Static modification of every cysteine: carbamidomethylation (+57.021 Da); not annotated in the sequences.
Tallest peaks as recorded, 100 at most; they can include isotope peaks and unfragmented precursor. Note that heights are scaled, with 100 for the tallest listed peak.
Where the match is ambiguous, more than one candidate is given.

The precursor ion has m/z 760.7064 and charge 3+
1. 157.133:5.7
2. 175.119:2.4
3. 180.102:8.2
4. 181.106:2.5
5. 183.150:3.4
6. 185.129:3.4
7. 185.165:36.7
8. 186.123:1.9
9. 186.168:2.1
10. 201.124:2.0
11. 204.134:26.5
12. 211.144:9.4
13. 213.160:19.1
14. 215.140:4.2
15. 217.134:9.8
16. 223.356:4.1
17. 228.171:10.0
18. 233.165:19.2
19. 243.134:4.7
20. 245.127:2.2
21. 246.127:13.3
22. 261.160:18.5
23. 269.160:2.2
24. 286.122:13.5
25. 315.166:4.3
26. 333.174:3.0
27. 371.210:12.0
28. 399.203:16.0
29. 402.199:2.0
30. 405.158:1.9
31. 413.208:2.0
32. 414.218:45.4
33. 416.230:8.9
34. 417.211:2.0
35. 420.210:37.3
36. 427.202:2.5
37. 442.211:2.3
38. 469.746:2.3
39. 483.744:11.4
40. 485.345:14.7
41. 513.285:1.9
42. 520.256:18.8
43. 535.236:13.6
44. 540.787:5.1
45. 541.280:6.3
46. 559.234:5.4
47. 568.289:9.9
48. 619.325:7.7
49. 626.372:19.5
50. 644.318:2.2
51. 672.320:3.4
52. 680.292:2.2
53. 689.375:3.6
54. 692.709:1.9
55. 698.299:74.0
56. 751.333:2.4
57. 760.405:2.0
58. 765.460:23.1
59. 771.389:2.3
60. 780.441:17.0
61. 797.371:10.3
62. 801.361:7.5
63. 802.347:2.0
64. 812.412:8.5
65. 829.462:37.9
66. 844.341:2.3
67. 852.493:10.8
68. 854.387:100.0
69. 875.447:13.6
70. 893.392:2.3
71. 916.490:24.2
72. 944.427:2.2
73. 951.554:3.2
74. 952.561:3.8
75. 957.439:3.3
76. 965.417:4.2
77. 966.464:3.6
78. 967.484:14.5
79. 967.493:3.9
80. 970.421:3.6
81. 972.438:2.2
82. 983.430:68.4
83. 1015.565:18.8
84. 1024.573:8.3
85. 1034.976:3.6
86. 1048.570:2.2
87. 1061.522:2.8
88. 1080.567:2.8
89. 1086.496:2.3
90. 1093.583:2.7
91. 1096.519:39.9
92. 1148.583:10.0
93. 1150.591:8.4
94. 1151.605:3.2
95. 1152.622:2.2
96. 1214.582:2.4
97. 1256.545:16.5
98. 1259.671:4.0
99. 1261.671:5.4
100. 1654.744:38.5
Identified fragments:
m/z 185.165: a_2
m/z 186.123: y_2-H2O
m/z 186.168: a_2 M+1
m/z 204.134: y_2
m/z 211.144: b_4-NH3^2
m/z 213.160: b_2
m/z 215.140: internal LE-CO
m/z 217.134: internal PF-CO
m/z 228.171: internal VK
m/z 243.134: internal LE
m/z 245.127: internal PF
m/z 286.122: internal PGM
m/z 315.166: y_3-H2O
m/z 333.174: y_3
m/z 399.203: internal PGPF
m/z 402.199: y_4-H2O
m/z 405.158: internal PFC
m/z 414.218: internal KPGM
m/z 420.210: y_4
m/z 535.236: y_5
m/z 559.234: internal PGPFC
m/z 626.372: b_6
m/z 672.320: internal PGPFCL
m/z 680.292: y_6-H2O
m/z 698.299: y_6
m/z 780.441: b_8
m/z 797.371: y_7
m/z 854.387: y_8
m/z 893.392: y_16^2
m/z 965.417: y_9-H2O
m/z 970.421: y_18^2
m/z 983.430: y_9
m/z 1024.573: b_10
m/z 1096.519: y_10
m/z 1256.545: y_11
m/z 1654.744: y_15
Peptide: LVKPGMPGPFCLEGVYDSEGK
ID confidence: very high, 99%
Modified residues: only the fixed ones
Elemental formula: C102H158N24O31S2
Bond coverage: 15 of 20
Protein match: 5-formaminoimidazole-4-carboxamide-1-(Beta)-D-ribofuranosyl 5'-monophosphate ligase (purP1, A0A060HJF9)

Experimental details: Organism of origin: Nitrososphaera viennensis EN76. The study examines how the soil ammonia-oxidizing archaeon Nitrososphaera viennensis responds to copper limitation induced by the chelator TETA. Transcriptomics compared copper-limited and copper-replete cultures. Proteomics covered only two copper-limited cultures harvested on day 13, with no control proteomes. Recorded for this sample: strain: EN76; material: cells; treatment: copper limitation (TETA chelator); time: 13 days; extract: TRIzol protein extract. The sample was digested using trypsin. MS instrument: Q Exactive Plus. Charge deconvolution was applied to those fragments whose charge was readable.